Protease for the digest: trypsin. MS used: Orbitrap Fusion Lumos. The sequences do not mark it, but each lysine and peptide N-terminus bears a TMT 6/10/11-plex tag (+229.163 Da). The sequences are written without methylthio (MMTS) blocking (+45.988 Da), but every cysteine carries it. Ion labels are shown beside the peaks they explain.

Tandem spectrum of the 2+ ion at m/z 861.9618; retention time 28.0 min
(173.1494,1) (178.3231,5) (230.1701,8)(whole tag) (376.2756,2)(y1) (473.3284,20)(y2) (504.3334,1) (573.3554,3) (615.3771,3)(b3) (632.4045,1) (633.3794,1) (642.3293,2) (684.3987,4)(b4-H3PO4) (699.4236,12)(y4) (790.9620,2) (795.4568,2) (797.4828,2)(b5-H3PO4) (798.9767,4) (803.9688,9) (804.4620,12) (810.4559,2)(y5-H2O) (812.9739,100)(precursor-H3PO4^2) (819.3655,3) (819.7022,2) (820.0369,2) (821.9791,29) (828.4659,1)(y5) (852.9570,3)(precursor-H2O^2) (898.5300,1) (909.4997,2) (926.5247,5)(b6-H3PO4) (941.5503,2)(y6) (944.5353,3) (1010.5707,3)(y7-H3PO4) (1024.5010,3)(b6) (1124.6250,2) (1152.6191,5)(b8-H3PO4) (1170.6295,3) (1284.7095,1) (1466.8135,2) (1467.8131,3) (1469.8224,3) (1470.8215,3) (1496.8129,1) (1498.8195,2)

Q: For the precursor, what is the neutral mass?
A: 1721.909 Da, found by subtracting 1.00728 from the m/z and multiplying the difference by 2.

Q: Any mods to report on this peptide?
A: Yes, list phosphorylation on S4.

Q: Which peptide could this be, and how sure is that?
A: {"TQRS[Phospho]LEPEPK": "confident, 98%"}

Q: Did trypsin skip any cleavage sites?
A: Uncut after R3; total 1.